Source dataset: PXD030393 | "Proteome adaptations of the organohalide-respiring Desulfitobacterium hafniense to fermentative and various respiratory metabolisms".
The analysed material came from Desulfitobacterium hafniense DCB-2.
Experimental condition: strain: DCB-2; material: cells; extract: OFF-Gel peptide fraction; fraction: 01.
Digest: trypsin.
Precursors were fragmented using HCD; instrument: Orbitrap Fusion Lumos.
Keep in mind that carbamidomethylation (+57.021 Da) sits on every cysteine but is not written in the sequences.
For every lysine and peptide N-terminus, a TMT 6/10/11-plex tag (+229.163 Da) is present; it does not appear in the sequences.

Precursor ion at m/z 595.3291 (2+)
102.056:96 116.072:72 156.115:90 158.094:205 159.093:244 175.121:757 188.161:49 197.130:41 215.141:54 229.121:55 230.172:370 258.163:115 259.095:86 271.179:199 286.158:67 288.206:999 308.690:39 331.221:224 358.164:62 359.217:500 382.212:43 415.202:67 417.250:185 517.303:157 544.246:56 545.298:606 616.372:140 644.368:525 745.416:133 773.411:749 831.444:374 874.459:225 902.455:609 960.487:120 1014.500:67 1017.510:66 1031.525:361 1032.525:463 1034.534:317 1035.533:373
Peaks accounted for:
- y1 +R, 175.12
- y2 +I, 288.21
- y3 +E, 417.25
- y6 +WVE, 831.44
- b1 +E, 359.22
- b2 +W, 545.30
- b3 +V, 644.37
- b4 +E, 773.41
- b5 +E, 902.46
- y1-NH3, 158.09
- y2-NH3, 271.18
- a1, 331.22
- a2, 517.30
- a3, 616.37
- a4, 745.42
- a5, 874.46
- internal VE, 229.12
- internal WV-CO, 258.16
- internal EE, 259.10
- internal WV, 286.16
- internal VEE, 358.16
- internal WVE, 415.20
- internal WVEE, 544.25
- Imm-E, 102.06
- Imm-W, 159.09
- cleaved tag, 230.17
Top hit: EWVEEIR
Confidence in the match: high, 99%
Modifications: only the fixed ones; Elemental formula: C51[13C]4H85N12[15N]O16; Precursor error: +8.0 ppm; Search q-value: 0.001; Protein match: Aspartyl/glutamyl-tRNA(Asn/Gln) amidotransferase subunit B (gatB, B8FP47); Residues: 293-299; Protein's organism: Desulfitobacterium hafniense; Measured neutral mass: 1188.644 Da